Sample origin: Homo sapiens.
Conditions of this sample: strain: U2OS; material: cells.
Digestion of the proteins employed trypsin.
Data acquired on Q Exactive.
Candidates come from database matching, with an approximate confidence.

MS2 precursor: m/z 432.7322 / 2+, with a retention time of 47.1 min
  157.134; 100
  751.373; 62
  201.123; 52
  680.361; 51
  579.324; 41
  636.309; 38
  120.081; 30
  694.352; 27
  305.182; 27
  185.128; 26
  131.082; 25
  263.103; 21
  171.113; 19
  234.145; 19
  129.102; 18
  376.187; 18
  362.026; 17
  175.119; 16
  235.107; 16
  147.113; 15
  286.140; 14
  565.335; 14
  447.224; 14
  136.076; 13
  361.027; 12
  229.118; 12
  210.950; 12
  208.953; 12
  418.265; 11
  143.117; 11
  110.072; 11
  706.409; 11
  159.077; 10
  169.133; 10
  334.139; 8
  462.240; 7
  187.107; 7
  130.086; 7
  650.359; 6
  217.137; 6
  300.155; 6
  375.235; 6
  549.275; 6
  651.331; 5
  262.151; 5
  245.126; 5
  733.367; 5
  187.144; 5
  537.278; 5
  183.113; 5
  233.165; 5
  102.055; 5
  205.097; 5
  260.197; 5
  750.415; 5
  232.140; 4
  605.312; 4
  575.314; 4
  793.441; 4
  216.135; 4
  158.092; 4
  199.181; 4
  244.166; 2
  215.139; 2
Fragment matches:
| m/z | ion |
|---|---|
| 175.119 | y1 |
| 262.151 | y2 |
| 375.235 | y3 |
| 579.324 | y5 |
| 694.352 | y6 |
| 751.373 | y7 |
| 376.187 | y7++ |
| 171.113 | b2 |
| 286.140 | b3 |
| 158.092 | y1-NH3 |
| 245.126 | y2-NH3 |
| 733.367 | y7-H2O |
| 143.117 | a2 |
| 120.081 | imm F |
Plausible peptides: {"LGDFGLSR": 0.99}
Elemental formula: C38H61N11O12
Monoisotopic mass: 863.4501 Da
Precursor mass error: -0.3 ppm
Matched intensity: 28%
Cleavages seen: 6 of 7
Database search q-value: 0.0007
Residues the ladder does not order: F4-G5
Probably mixed in: ALDFIASK (2+, m/z 432.75): y1 147.113, b2 185.128, y2 234.145, b3 300.155, y3 305.182, y4 418.265, b4 447.224, y5 565.335, y6 680.361, y7 793.441